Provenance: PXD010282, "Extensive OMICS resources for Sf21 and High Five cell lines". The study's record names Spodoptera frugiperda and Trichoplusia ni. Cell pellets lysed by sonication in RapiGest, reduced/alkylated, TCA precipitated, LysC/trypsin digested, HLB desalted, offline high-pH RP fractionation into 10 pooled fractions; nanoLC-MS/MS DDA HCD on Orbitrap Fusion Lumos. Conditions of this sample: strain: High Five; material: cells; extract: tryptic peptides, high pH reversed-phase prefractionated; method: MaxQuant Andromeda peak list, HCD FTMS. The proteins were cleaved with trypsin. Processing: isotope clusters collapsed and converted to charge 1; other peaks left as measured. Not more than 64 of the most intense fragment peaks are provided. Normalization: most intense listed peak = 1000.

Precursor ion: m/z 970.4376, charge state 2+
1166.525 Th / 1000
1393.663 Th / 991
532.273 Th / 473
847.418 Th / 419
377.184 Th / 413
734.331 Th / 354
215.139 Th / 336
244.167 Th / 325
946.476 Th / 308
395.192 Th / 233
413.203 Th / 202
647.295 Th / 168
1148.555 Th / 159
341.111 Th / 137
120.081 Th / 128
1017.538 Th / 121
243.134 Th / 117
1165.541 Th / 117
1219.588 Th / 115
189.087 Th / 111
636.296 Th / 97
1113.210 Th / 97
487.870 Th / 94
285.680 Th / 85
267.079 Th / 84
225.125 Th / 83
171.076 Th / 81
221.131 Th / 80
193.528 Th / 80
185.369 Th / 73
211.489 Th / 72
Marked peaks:
532.273: y6
647.295: y7
734.331: y8
847.418: y9
946.476: y10
1017.538: y11
1148.555: y12
1219.588: y13
341.111: b3-H2O
120.081: imm. F
Call: EDNFNTAMAVLSN[+0.9840]AGDAAK, probability 90%
Chemical formula: C80H126N22O32S; Bonds covered: 8 of 18; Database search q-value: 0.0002; Precursor neutral mass: 1938.861 Da; Order not shown by the fragments: E1-T6, A14-K19